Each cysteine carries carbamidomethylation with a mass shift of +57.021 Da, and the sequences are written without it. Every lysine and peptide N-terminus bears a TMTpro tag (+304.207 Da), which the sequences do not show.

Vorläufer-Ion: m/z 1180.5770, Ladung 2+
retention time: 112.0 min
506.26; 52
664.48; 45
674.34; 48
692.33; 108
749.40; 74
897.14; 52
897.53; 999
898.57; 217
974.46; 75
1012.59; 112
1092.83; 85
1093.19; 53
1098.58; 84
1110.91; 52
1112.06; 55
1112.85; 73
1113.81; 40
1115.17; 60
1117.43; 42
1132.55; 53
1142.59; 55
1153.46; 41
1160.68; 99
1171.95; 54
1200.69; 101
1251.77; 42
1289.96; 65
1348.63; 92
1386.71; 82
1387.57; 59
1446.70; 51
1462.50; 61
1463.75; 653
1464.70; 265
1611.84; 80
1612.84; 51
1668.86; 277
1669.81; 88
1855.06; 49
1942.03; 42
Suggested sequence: NSWGPQWGMN[+0.9840]GYFLIER, 0.98
PTMs: deamidation on N10
Elemental formula: C103[13C]7H155N25[15N]2O29S
Matched intensity: 82%
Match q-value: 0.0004
Observed mass: 2359.139 Da
Fragment matches:
m/z 506.26: b2
m/z 664.48: a3
m/z 674.34: b3-H2O
m/z 692.33: b3
m/z 749.40: b4
m/z 897.53: y7
m/z 898.57: y7 13C
m/z 974.46: b6
m/z 1012.59: y8
m/z 1132.55: a7
m/z 1142.59: b7-H2O
m/z 1160.68: b7
m/z 1200.69: y10
m/z 1348.63: b9
m/z 1386.71: y11
m/z 1387.57: y11 13C
m/z 1446.70: b10-NH3
m/z 1463.75: b10
m/z 1464.70: b10 13C
m/z 1611.84: y13
m/z 1612.84: y13 13C
m/z 1668.86: y14
m/z 1669.81: y14 13C
m/z 1855.06: y15
m/z 1942.03: y16

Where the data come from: Source organism: Macaca mulatta. Conditions of this sample: run type: fraction series; material: seminal fluid; mixed conditions: pre-THC, moderate THC, heavy THC and post-discontinuation samples plus pooled reference. enzyme=trypsin. Acquisition instrument: Orbitrap Fusion. Expect fragment mass errors of up to 0.5 m/z.